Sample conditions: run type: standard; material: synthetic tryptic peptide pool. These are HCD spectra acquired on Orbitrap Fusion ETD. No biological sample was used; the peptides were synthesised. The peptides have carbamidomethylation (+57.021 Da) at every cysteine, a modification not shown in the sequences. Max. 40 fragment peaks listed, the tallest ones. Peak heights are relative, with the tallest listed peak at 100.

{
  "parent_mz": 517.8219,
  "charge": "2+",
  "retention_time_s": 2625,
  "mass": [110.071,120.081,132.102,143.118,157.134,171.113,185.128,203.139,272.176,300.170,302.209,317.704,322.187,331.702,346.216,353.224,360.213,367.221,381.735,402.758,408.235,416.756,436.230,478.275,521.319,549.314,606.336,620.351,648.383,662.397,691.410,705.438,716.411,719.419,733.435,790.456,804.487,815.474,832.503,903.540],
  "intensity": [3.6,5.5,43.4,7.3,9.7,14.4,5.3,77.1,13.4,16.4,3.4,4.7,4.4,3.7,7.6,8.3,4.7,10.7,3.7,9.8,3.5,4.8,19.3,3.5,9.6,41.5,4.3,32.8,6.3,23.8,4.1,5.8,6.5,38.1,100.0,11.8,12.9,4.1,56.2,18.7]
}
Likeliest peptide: IAHNIIAVAL
Est. probability: 0.99
Modifications: none
Chemical formula: C48H83N13O12
Theoretical neutral mass: 1033.6284 Da
Mass error: +0.8 ppm
Backbone bonds with an ion: 8 of 9
Peptide ends: one end was not made by the enzyme
Interpreted peaks: 132.102 = y1, 203.139 = y2, 302.209 = y3, 185.128 = b2, 322.187 = b3, 436.230 = b4, 549.314 = b5, 662.397 = b6, 331.702 = b6^2, 733.435 = b7, 367.221 = b7^2, 832.503 = b8, 416.756 = b8^2, 903.540 = b9, 716.411 = b7-NH3, 815.474 = b8-NH3, 157.134 = a2, 408.235 = a4, 521.319 = a5, 705.438 = a7, 143.118 = internal-AV-CO, 171.113 = internal-AV, 478.275 = internal-HNII, 110.071 = Imm-H